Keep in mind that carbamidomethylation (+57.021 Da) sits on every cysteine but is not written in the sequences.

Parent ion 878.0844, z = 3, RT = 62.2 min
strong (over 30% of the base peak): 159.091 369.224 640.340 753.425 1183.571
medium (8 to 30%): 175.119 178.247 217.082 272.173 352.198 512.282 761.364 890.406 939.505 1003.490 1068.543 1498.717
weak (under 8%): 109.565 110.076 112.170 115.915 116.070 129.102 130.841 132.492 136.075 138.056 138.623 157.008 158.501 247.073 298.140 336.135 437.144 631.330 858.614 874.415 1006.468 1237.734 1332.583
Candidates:
  WTDKVMELMDTVDEWIQE(+14.02)PPR (90%)
Precursor error: -1.3 ppm
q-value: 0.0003
Source protein: Elongation factor Tu (tuf, A0A2A6EK37)
Neutral mass: 2631.231 Da
Assigned peaks: 369.224 y(3); 1183.571 y(9); 640.340 y(5); 753.425 y(6); 159.091 immonium W; 512.282 y(4); 1003.490 b(8); 939.505 y(7); 1068.543 y(8); 272.173 y(2); 175.119 y(1); 352.198 y(3)-NH3; 217.082 internal TD; 1498.717 y(12); 890.406 b(7); 761.364 b(6); 1332.583 b(11)-H2O; 247.073 internal MD

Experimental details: The sample analysed here came from Prevotella intermedia ATCC 25611 = DSM 20706. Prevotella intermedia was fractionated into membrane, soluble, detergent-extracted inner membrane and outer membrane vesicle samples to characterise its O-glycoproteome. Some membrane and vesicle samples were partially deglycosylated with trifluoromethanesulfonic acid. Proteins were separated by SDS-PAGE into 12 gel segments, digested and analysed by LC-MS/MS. Experimental condition: strain: ATCC 25611. Proteins were proteolysed with trypsin. Measurements were performed with Orbitrap Fusion Lumos as the instrument.